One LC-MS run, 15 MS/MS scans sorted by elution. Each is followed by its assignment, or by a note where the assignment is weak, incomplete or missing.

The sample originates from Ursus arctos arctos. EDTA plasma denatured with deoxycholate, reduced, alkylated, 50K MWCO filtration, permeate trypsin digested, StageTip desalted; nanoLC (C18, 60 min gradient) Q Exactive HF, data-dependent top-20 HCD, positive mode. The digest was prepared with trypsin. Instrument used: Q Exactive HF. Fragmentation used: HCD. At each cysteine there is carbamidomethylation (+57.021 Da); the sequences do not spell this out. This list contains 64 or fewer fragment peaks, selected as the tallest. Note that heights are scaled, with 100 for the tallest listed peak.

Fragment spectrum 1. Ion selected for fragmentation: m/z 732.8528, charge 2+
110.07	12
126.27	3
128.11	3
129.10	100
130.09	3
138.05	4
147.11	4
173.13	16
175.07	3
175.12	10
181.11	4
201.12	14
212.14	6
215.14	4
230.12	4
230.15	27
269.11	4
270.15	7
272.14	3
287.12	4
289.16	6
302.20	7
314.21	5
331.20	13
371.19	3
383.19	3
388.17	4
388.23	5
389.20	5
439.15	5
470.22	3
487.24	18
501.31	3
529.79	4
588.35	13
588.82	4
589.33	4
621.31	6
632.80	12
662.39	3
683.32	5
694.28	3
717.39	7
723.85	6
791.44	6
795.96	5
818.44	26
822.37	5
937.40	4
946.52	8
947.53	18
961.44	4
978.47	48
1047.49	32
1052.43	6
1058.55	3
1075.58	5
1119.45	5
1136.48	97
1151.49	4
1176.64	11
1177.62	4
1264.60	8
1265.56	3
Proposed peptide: TVLVDN(deam)KCQCAR
Probability: 90%
Cleavages seen: 7 of 11
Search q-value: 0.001
Neutral mass: 1463.691 Da
Order not fixed by the main ion series: T1-V2, C8-A11
Explained peaks: 175.12 -> y1; 694.28 -> y5; 822.37 -> y6; 937.40 -> y7; 1052.43 -> y8; 1151.49 -> y9; 1264.60 -> y10; 632.80 -> y10++; 201.12 -> b2; 314.21 -> b3; 173.13 -> a2; 723.85 -> precursor-H2O++

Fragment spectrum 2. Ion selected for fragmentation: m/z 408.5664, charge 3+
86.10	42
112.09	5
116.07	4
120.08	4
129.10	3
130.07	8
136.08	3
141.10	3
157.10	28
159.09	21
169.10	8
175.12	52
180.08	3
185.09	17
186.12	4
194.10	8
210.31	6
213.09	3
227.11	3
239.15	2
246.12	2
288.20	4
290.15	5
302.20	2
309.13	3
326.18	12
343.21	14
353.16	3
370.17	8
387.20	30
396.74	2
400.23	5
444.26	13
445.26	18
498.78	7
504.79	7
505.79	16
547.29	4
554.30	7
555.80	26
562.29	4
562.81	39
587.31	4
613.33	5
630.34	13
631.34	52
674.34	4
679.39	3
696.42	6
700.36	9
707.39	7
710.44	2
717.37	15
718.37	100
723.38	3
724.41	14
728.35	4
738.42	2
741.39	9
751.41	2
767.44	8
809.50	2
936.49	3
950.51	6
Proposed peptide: VNLRPSGIPDR
Probability: 75%
Other contenders: anything else (25%)
Neutral mass: 1222.677 Da
Explained peaks: 175.12 -> y1; 290.15 -> y2; 387.20 -> y3; 194.10 -> y3++; 741.39 -> y7; 505.79 -> y9++; 562.81 -> y10++; 724.41 -> b7; 370.17 -> y3-NH3; 723.38 -> y7-H2O; 554.30 -> y10-NH3++; 707.39 -> b7-NH3; 186.12 -> a2; 696.42 -> a7; 86.10 -> imm(L/I); 112.09 -> imm(R-NH3)

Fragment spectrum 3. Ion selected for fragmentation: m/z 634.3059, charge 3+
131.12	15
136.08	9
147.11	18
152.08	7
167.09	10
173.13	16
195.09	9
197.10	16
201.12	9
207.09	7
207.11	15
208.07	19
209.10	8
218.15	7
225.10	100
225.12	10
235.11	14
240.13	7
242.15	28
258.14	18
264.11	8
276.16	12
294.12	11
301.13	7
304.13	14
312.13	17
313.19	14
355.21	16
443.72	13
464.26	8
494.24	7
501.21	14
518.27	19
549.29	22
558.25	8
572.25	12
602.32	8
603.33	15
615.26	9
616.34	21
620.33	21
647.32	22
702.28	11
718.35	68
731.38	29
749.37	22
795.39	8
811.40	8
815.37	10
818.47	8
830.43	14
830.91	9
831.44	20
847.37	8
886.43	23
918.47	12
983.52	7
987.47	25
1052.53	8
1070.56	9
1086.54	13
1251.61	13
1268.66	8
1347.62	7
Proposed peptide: SHSSFSYLSLSPDKW(diox)K
Probability: 30%
Other contenders: anything else (70%)
Neutral mass: 1899.896 Da
Explained peaks: 147.11 -> y1; 1268.66 -> y10; 795.39 -> y13++; 225.10 -> b2; 312.13 -> b3; 647.32 -> b12++; 1251.61 -> y10-NH3; 207.09 -> b2-H2O; 294.12 -> b3-H2O; 615.26 -> b6-H2O; 197.10 -> a2; 136.08 -> imm(Y)

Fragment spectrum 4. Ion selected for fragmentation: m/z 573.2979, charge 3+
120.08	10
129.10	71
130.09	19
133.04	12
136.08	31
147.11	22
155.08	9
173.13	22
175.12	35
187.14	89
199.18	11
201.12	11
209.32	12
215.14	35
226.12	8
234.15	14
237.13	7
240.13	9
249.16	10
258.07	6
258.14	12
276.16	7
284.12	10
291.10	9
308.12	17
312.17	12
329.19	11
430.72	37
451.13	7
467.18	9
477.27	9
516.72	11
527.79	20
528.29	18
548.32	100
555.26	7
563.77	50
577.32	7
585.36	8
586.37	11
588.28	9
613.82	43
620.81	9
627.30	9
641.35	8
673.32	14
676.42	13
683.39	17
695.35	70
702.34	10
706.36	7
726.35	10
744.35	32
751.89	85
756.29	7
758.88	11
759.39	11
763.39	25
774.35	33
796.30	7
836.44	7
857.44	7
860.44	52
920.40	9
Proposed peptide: DTGKEAAALPGETLESK with an M+1 precursor
Probability: 99%
Cleavages seen: 8 of 16
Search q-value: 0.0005
Neutral mass: 1716.872 Da (M+1 peak)
Order not fixed by the main ion series: D1-A7, T13-E15
Explained peaks: 147.11 -> y1; 234.15 -> y2; 577.32 -> y5; 706.36 -> y6; 763.39 -> y7; 860.44 -> y8; 430.72 -> y8++; 673.32 -> b7; 744.35 -> b8; 857.44 -> b9; 129.10 -> y1-H2O; 130.09 -> y1-NH3; 726.35 -> b8-H2O

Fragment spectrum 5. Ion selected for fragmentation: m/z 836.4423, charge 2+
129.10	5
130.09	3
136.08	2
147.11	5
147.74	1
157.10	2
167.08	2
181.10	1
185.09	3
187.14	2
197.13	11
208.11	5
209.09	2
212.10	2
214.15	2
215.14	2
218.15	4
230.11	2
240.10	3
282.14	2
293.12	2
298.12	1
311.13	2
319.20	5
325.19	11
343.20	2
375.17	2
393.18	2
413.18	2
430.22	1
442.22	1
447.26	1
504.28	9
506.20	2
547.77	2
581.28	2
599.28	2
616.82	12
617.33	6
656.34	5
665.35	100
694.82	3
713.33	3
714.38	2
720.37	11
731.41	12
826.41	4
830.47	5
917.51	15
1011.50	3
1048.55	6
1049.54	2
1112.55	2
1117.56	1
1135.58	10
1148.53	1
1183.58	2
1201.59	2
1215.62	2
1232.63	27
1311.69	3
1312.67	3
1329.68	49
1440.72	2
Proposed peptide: LTQPPSMSVNLGQTAK
Probability: 99%
Cleavages seen: 13 of 15
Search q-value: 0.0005
Neutral mass: 1670.870 Da
Order not fixed by the main ion series: L1-T2, N10-L11
Explained peaks: 147.11 -> y1; 218.15 -> y2; 319.20 -> y3; 447.26 -> y4; 504.28 -> y5; 731.41 -> y7; 830.47 -> y8; 917.51 -> y9; 1048.55 -> y10; 1135.58 -> y11; 1232.63 -> y12; 616.82 -> y12++; 1329.68 -> y13; 665.35 -> y13++; 215.14 -> b2; 343.20 -> b3; 129.10 -> y1-H2O; 130.09 -> y1-NH3; 714.38 -> y7-NH3; 1117.56 -> y11-H2O; 1312.67 -> y13-NH3; 656.34 -> y13-H2O++; 1440.72 -> y14-NH3; 720.37 -> y14-H2O++; 197.13 -> b2-H2O; 325.19 -> b3-H2O; 187.14 -> a2; 157.10 -> internal-PS-CO; 167.08 -> internal-PS-H2O; 185.09 -> internal-PS; 212.10 -> internal-TQ-H2O; 230.11 -> internal-TQ; 282.14 -> internal-PPS; 413.18 -> internal-PPSM; 599.28 -> internal-PPSMSV

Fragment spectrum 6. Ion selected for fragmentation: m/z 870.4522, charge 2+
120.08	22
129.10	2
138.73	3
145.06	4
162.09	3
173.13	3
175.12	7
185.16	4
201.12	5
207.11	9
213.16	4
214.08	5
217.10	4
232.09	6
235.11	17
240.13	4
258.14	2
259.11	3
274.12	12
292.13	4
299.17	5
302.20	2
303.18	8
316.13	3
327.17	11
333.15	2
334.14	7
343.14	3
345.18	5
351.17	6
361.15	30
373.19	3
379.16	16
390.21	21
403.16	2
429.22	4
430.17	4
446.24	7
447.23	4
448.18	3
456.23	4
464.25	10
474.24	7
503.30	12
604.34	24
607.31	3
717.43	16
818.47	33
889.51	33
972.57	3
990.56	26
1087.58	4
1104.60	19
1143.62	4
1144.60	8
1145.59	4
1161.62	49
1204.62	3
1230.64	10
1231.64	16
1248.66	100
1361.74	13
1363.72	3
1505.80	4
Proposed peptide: FSGSLSGNTATLTISGAR
Probability: 75%
Other contenders: anything else (25%)
Neutral mass: 1738.890 Da
Explained peaks: 175.12 -> y1; 303.18 -> y3; 390.21 -> y4; 503.30 -> y5; 604.34 -> y6; 717.43 -> y7; 818.47 -> y8; 889.51 -> y9; 990.56 -> y10; 1104.60 -> y11; 1161.62 -> y12; 1248.66 -> y13; 1361.74 -> y14; 1505.80 -> y16; 235.11 -> b2; 292.13 -> b3; 379.16 -> b4; 373.19 -> y4-NH3; 1087.58 -> y11-NH3; 1143.62 -> y12-H2O; 1144.60 -> y12-NH3; 1230.64 -> y13-H2O; 1231.64 -> y13-NH3; 217.10 -> b2-H2O; 274.12 -> b3-H2O; 361.15 -> b4-H2O; 474.24 -> b5-H2O; 207.11 -> a2; 351.17 -> a4; 145.06 -> internal-SG; 173.13 -> internal-SL-CO; 201.12 -> internal-SL; 214.08 -> internal-SGS-H2O; 232.09 -> internal-SGS; 240.13 -> internal-GSL-H2O; 258.14 -> internal-GSL; 259.11 -> internal-SGN; 345.18 -> internal-SGSL; 120.08 -> imm(F)

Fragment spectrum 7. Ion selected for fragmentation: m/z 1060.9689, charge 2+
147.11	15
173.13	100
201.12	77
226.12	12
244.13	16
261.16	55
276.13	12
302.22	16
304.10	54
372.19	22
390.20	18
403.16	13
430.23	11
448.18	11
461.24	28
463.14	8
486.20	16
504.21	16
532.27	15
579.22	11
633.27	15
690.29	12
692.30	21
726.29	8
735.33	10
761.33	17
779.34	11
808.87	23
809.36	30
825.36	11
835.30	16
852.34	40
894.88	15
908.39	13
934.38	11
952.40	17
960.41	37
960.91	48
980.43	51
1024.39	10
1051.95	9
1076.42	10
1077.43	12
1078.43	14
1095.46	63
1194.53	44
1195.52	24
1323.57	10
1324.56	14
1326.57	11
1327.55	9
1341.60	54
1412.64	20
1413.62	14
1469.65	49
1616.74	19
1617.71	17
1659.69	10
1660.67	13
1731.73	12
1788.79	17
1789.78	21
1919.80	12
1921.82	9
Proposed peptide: TVMGDFGAFVDKCCAAENK with an M+1 precursor
Probability: 99%
Cleavages seen: 17 of 18
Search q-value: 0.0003
Neutral mass: 2119.923 Da (M+1 peak)
Order not fixed by the main ion series: T1-V2
Explained peaks: 147.11 -> y1; 261.16 -> y2; 390.20 -> y3; 461.24 -> y4; 532.27 -> y5; 692.30 -> y6; 852.34 -> y7; 980.43 -> y8; 1095.46 -> y9; 1194.53 -> y10; 1341.60 -> y11; 1412.64 -> y12; 1469.65 -> y13; 735.33 -> y13++; 1616.74 -> y14; 808.87 -> y14++; 1731.73 -> y15; 1788.79 -> y16; 894.88 -> y16++; 1919.80 -> y17; 960.41 -> y17++; 201.12 -> b2; 504.21 -> b5; 779.34 -> b8; 1659.69 -> b15; 244.13 -> y2-NH3; 372.19 -> y3-H2O; 835.30 -> y7-NH3; 1077.43 -> y9-H2O; 1078.43 -> y9-NH3; 1323.57 -> y11-H2O; 1324.56 -> y11-NH3; 486.20 -> b5-H2O; 633.27 -> b6-H2O; 690.29 -> b7-H2O; 761.33 -> b8-H2O; 908.39 -> b9-H2O; 173.13 -> a2; 1051.95 -> precursor-NH3++; 276.13 -> internal-FGA; 304.10 -> internal-MGD; 403.16 -> internal-VMGD; 463.14 -> internal-CCAA; 809.36 -> y14++ 13C; 960.91 -> y17++ 13C

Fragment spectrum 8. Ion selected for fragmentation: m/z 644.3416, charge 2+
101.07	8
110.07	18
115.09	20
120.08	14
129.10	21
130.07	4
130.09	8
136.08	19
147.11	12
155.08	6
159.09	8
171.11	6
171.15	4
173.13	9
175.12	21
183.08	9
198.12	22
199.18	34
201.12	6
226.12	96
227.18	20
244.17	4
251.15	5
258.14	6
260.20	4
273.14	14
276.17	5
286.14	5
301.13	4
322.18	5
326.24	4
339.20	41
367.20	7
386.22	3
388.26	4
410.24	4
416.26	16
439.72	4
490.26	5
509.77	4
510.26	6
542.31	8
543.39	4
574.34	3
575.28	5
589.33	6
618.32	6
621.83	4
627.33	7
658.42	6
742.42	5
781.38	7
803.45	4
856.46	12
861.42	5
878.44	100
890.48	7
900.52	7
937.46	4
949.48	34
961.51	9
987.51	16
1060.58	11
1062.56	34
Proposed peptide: (+26)-AQLAPYSDQLR
Probability: 85%
Other contenders: anything else (15%)
Cleavages seen: 7 of 10
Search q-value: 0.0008
Neutral mass: 1286.669 Da
Order not fixed by the main ion series: A1-Q2, S7-D8, Q9-L10
Explained peaks: 175.12 -> y1; 416.26 -> y3; 618.32 -> y5; 781.38 -> y6; 878.44 -> y7; 439.72 -> y7++; 949.48 -> y8; 1062.56 -> y9; 226.12 -> b2; 339.20 -> b3; 410.24 -> b4; 861.42 -> y7-NH3; 322.18 -> b3-NH3; 490.26 -> b5-NH3; 198.12 -> a2; 101.07 -> imm(Q); 136.08 -> imm(Y)

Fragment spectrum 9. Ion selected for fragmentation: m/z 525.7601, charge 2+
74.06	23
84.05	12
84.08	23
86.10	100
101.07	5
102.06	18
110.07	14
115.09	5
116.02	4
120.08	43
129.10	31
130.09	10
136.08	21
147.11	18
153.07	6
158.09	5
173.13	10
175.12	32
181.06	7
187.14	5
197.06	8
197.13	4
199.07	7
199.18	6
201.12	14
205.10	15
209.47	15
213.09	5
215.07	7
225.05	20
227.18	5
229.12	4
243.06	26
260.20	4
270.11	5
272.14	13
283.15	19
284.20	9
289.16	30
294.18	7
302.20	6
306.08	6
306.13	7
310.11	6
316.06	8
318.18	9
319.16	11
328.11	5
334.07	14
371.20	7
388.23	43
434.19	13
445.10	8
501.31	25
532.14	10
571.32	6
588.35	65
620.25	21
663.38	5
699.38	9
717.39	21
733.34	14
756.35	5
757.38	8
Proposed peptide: FGLLGEN(deam)GDK
Probability: 85%
Other contenders: anything else (15%)
Cleavages seen: 6 of 9
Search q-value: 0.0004
Neutral mass: 1049.506 Da
Order not fixed by the main ion series: F1-G2, G5-E6, G8-D9
Explained peaks: 147.11 -> y1; 319.16 -> y3; 434.19 -> y4; 620.25 -> y6; 733.34 -> y7; 205.10 -> b2; 318.18 -> b3; 129.10 -> y1-H2O; 130.09 -> y1-NH3; 284.20 -> internal-GLL; 84.05 -> imm(E-H2O); 84.08 -> imm(K-NH3); 86.10 -> imm(L/I); 102.06 -> imm(E); 120.08 -> imm(F)

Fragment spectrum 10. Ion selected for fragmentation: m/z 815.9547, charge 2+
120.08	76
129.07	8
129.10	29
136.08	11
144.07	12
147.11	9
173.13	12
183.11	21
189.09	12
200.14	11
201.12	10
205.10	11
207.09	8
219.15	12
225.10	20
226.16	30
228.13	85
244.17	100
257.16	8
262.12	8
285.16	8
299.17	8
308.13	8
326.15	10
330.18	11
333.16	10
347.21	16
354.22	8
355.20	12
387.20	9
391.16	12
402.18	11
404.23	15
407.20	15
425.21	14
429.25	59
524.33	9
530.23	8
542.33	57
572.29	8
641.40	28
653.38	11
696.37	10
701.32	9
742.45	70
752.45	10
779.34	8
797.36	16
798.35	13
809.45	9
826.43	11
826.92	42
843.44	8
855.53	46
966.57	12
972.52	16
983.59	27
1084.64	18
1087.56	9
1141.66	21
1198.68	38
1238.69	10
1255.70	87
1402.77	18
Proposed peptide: LNFGDDIPSALRIAK with an M+1 precursor
Probability: 90%
Cleavages seen: 5 of 14
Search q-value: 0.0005
Neutral mass: 1629.895 Da (M+1 peak)
Order not fixed by the main ion series: L1-N2, D6-A14
Explained peaks: 147.11 -> y1; 542.33 -> y10++; 1198.68 -> y11; 1255.70 -> y12; 1402.77 -> y13; 228.13 -> b2; 129.10 -> y1-H2O; 201.12 -> y2-NH3; 200.14 -> a2; 347.21 -> a3; 120.08 -> imm(F)

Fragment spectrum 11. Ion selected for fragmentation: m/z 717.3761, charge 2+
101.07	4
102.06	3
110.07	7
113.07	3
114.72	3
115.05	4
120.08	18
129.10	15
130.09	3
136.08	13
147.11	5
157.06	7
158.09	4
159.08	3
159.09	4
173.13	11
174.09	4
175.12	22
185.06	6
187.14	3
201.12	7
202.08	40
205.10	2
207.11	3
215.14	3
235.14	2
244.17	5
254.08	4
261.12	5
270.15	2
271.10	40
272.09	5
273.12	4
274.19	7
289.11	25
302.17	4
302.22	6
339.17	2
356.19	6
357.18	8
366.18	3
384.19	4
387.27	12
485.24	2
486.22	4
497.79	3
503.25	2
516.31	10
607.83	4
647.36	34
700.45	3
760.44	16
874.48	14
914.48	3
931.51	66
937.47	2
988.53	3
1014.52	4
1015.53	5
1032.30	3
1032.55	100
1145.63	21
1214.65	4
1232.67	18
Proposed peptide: SNSLTGNIMEIVR
Probability: 99%
Cleavages seen: 11 of 12
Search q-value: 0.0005
Neutral mass: 1432.738 Da
Order not fixed by the main ion series: S1-N2
Explained peaks: 175.12 -> y1; 274.19 -> y2; 387.27 -> y3; 516.31 -> y4; 647.36 -> y5; 760.44 -> y6; 874.48 -> y7; 931.51 -> y8; 1032.55 -> y9; 1145.63 -> y10; 1232.67 -> y11; 202.08 -> b2; 289.11 -> b3; 503.25 -> b5; 158.09 -> y1-NH3; 914.48 -> y8-NH3; 1015.53 -> y9-NH3; 1214.65 -> y11-H2O; 607.83 -> y11-H2O++; 185.06 -> b2-NH3; 271.10 -> b3-H2O; 272.09 -> b3-NH3; 384.19 -> b4-H2O; 485.24 -> b5-H2O; 486.22 -> b5-NH3; 174.09 -> a2; 261.12 -> a3; 159.08 -> internal-TG; 173.13 -> internal-SL-CO; 187.14 -> internal-LT-CO; 201.12 -> internal-SL; 215.14 -> internal-LT; 273.12 -> internal-TGN; 302.17 -> internal-SLT; 102.06 -> imm(E)

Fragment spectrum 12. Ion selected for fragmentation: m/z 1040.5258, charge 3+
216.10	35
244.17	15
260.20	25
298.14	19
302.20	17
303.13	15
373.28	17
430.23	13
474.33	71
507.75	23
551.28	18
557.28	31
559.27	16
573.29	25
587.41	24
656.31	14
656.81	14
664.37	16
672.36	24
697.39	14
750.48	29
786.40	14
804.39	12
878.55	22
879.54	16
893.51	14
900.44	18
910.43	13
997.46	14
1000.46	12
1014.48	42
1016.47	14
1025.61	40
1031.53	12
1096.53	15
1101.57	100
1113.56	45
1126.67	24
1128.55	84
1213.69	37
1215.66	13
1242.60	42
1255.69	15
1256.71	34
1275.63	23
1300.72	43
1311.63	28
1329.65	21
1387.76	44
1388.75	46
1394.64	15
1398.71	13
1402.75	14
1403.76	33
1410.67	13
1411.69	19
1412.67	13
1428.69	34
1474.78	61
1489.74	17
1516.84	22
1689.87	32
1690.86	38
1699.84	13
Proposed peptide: KSVDELNNNVESVSQSSSSTFQYITLLK with an M+2 precursor
Probability: 95%
Cleavages seen: 21 of 27
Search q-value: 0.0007
Neutral mass: 3118.556 Da (M+2 peak)
Order not fixed by the main ion series: K1-D4, S14-Q15, F21-Q22, L27-K28
Explained peaks: 260.20 -> y2; 373.28 -> y3; 474.33 -> y4; 587.41 -> y5; 750.48 -> y6; 1025.61 -> y8; 1126.67 -> y9; 1213.69 -> y10; 1300.72 -> y11; 1387.76 -> y12; 1474.78 -> y13; 1689.87 -> y15; 430.23 -> b4; 559.27 -> b5; 672.36 -> b6; 786.40 -> b7; 900.44 -> b8; 1014.48 -> b9; 507.75 -> b9++; 1113.56 -> b10; 557.28 -> b10++; 1242.60 -> b11; 1329.65 -> b12; 1428.69 -> b13; 997.46 -> b9-NH3; 1096.53 -> b10-NH3; 1311.63 -> b12-H2O; 656.31 -> b12-H2O++; 656.81 -> b12-NH3++; 1410.67 -> b13-H2O; 1411.69 -> b13-NH3; 216.10 -> internal-SQ; 303.13 -> internal-SQS

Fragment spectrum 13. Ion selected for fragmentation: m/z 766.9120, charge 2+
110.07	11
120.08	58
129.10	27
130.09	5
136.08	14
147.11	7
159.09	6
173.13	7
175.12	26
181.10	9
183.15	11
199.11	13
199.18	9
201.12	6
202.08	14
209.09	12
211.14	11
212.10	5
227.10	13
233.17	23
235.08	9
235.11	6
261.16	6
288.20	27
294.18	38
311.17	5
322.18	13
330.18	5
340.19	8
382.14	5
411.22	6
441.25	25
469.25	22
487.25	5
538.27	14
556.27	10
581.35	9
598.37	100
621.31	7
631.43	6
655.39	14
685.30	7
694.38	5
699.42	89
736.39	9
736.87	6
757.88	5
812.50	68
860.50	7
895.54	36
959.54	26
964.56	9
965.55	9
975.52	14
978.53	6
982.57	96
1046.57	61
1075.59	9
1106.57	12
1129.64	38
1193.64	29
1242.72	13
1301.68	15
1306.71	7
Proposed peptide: EPLFSM(ox)ITPNVLR
Probability: 99%
Cleavages seen: 9 of 12
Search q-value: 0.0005
Neutral mass: 1531.809 Da
Order not fixed by the main ion series: E1-P2, P9-V11
Explained peaks: 175.12 -> y1; 288.20 -> y2; 598.37 -> y5; 699.42 -> y6; 812.50 -> y7; 959.54 -> y8; 1046.57 -> y9; 1193.64 -> y10; 1306.71 -> y11; 227.10 -> b2; 340.19 -> b3; 487.25 -> b4; 581.35 -> y5-NH3; 895.54 -> y8-CH4SO; 982.57 -> y9-CH4SO; 1129.64 -> y10-CH4SO; 1242.72 -> y11-CH4SO; 209.09 -> b2-H2O; 322.18 -> b3-H2O; 469.25 -> b4-H2O; 556.27 -> b5-H2O; 199.11 -> a2; 183.15 -> internal-PL-CO; 211.14 -> internal-PL; 212.10 -> internal-PN; 233.17 -> internal-LF-CO; 235.08 -> internal-SM(ox); 235.11 -> internal-FS; 261.16 -> internal-LF; 311.17 -> internal-PNV; 382.14 -> internal-FSM(ox); 120.08 -> imm(F)

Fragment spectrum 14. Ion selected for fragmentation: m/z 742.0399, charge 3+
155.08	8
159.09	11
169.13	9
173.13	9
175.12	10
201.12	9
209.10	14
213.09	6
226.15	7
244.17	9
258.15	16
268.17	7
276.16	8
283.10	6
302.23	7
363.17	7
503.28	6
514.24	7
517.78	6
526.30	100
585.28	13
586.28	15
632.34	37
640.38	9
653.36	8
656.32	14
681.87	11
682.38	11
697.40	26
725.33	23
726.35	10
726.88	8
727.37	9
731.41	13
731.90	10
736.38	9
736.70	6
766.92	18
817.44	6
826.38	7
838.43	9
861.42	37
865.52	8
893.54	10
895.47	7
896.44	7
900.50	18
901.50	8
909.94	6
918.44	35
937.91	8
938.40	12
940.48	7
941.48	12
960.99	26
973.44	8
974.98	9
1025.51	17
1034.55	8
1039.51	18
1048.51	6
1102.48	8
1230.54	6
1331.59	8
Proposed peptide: LREQIGPVTQEFWDNLEK and a sodium ion in place of a proton (+21.982 Da), position not fixed by the fragments
Probability: 90%
Neutral mass: 2223.098 Da
Explained peaks: 276.16 -> y2; 503.28 -> y4; 826.38 -> y6; 973.44 -> y7; 1102.48 -> y8; 1230.54 -> y9; 1331.59 -> y10; 640.38 -> b5; 697.40 -> b6; 893.54 -> b8; 861.42 -> b14++; 918.44 -> b15++; 974.98 -> b16++; 1039.51 -> b17++; 258.15 -> y2-H2O; 909.94 -> b15-NH3++; 268.17 -> internal-IGP; 159.09 -> imm(W)

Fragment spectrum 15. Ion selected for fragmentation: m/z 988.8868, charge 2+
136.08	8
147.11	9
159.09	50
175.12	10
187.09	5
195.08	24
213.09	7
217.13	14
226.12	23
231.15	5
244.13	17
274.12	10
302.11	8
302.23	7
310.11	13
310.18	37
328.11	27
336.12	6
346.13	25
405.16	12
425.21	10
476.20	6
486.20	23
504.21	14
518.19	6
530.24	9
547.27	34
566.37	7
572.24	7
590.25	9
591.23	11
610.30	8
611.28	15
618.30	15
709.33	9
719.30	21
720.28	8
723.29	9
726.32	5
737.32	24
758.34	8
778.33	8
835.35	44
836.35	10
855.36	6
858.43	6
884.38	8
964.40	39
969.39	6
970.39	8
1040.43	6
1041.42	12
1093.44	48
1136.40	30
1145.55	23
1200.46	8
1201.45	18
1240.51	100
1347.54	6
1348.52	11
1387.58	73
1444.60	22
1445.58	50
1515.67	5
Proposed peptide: ETDWPFCADEDWN(deam)YK
Probability: 99%
Cleavages seen: 12 of 14
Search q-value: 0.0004
Neutral mass: 1975.759 Da
Order not fixed by the main ion series: E1-D3
Explained peaks: 147.11 -> y1; 310.18 -> y2; 425.21 -> y3; 611.28 -> y4; 726.32 -> y5; 855.36 -> y6; 970.39 -> y7; 1041.42 -> y8; 1201.45 -> y9; 1348.52 -> y10; 1445.58 -> y11; 723.29 -> y11++; 346.13 -> b3; 213.09 -> b2-H2O; 328.11 -> b3-H2O; 405.16 -> internal-PFC; 476.20 -> internal-PFCA; 136.08 -> imm(Y); 159.09 -> imm(W)